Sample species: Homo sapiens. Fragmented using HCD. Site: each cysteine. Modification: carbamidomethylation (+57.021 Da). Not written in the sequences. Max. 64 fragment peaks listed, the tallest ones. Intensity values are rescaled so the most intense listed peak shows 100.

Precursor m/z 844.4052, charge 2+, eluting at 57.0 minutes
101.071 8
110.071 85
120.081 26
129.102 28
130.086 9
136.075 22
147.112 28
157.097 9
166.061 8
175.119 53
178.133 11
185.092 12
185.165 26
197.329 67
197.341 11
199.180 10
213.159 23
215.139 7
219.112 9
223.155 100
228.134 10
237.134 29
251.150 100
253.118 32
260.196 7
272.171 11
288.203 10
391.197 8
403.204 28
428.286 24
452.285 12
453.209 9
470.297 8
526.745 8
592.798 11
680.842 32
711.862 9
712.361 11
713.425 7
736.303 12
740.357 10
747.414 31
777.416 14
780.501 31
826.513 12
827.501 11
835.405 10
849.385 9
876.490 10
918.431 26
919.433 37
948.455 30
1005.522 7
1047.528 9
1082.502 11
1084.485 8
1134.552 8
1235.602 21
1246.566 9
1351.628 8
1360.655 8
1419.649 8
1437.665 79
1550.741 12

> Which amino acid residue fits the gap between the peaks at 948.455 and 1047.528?
The separation is 99.073, consistent with valine (V) at residue mass 99.068.

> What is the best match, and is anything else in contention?
HISDTSVVLSMDNNR (99%)

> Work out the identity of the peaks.
175.119 y1; 403.204 y3; 736.303 y6; 849.385 y7; 948.455 y8; 1047.528 y9; 1134.552 y10; 1235.602 y11; 1437.665 y13; 1550.741 y14; 251.150 b2; 453.209 b4; 740.357 b7; 1419.649 y13-H2O; 223.155 a2; 712.361 a7; 835.405 p-H2O²⁺; 185.165 internal VL-CO; 213.159 internal VL; 110.071 imm H

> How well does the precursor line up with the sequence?
m/z calculated: 844.4070. Resulting error: -2.2 ppm.

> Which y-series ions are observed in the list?
y1, y3, y6, y7, y8, y9, y10, y11, y13 and y14.

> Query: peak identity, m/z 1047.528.
The signal at m/z 1047.528 corresponds to y9, namely the last 9 residues (VVLSMDNNR), charge 1+.